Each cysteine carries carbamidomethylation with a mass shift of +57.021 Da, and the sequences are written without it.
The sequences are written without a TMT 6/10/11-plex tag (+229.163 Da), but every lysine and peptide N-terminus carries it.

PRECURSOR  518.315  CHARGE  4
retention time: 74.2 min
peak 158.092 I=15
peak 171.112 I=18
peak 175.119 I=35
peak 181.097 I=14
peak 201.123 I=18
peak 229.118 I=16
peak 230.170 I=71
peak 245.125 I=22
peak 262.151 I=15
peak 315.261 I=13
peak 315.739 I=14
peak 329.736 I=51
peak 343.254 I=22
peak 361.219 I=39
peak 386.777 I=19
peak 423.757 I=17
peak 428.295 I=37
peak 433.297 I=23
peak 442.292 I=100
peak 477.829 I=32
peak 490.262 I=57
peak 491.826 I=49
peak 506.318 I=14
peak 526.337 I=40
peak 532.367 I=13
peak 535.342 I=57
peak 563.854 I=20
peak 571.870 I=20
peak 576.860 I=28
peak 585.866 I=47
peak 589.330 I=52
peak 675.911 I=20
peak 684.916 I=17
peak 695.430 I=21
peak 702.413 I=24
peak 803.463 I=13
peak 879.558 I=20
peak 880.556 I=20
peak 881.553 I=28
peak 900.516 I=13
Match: KAPQVSTPTLVEVSR
Match confidence: confident, 99%
Runners-up: none
Elemental formula: C86[13C]8H162N22[15N]2O27
Monoisotopic mass: 2069.2250 Da
Share of listed intensity explained: 69%
Protein match: Albumin (ALB, P49822)
Location: 438-452
Neutral mass: 2069.231 Da
Labelled peaks: 158.092: y1-NH3, 175.119: y1, 201.123: int. VE-CO, 229.118: int. VE, 230.170: tag ion, 245.125: y2-NH3, 262.151: y2, 329.736: b2 2+, 361.219: y3, 442.292: b4 2+, 490.262: y4, 491.826: b5 2+, 526.337: b6-H2O 2+, 535.342: b6 2+, 576.860: b7-H2O 2+, 585.866: b7 2+, 589.330: y5, 675.911: b9-H2O 2+, 684.916: b9 2+, 702.413: y6, 803.463: y7, 900.516: y8

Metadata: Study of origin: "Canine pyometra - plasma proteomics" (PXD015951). The biological source of the sample is Canis lupus familiaris. The sample: material: blood plasma. Protein digestion was performed with trypsin. The instrument was Q Exactive Plus.